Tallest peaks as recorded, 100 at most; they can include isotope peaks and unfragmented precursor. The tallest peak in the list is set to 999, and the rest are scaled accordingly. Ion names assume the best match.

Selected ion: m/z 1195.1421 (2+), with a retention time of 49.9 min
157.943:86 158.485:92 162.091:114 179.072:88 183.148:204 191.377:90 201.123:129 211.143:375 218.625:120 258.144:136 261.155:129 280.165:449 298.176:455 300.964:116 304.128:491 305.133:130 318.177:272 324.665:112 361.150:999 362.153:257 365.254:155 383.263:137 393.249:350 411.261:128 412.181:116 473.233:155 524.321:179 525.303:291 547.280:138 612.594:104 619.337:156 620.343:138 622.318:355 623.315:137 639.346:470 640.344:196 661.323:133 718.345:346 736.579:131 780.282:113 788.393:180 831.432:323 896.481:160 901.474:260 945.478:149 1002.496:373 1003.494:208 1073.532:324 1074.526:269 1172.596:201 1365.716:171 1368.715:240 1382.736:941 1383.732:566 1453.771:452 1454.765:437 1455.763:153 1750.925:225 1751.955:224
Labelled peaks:
mz,ion
547.280,y5
661.323,y6 +N
718.345,y7 +G
831.432,y8 +L
945.478,y9 +N
1002.496,y10 +G
1073.532,y11 +A
1172.596,y12 +V
1382.736,y14 +PI
1453.771,y15 +A
1750.925,y18 +PSI
211.143,b2 +[Delta:H(2)C(2)]-LA
298.176,b3 +S
411.261,b4 +L
525.303,b5 +N
639.346,b6 +N
473.233,y4-NH3
1365.716,y14-NH3
280.165,b3-H2O
393.249,b4-H2O
622.318,b6-NH3
183.148,a2
383.263,a4
201.123,internal-SL
640.344,b6 M+1
1003.494,y10 M+1
1074.526,y11 M+1
1383.732,y14 M+1
1454.765,y15 M+1
1455.763,y15 M+2
First choice: [Delta:H(2)C(2)]-LASLNNPSIAPIVAGNLGNGQNTK
Certainty: 0.90
Modified residues: an acetaldehyde adduct on the N-terminus
Theoretical neutral mass: 2388.2761 Da
Precursor error: -2.7 ppm
Protein match: SusC-like TonB-dependent receptor (Fjoh_3525, A5FE36)
Residues the ladder does not order: L1-A2, P7-I9, P11-I12, G20-K24

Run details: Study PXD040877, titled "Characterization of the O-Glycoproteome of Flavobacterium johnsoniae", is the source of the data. The sample material stems from Flavobacterium johnsoniae UW101. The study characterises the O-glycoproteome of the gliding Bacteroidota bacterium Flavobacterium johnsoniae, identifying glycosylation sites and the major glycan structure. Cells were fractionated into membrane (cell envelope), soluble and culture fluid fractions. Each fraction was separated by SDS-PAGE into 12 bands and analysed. The protein sample was treated with trypsin for digestion. Data were collected on Orbitrap Fusion Lumos.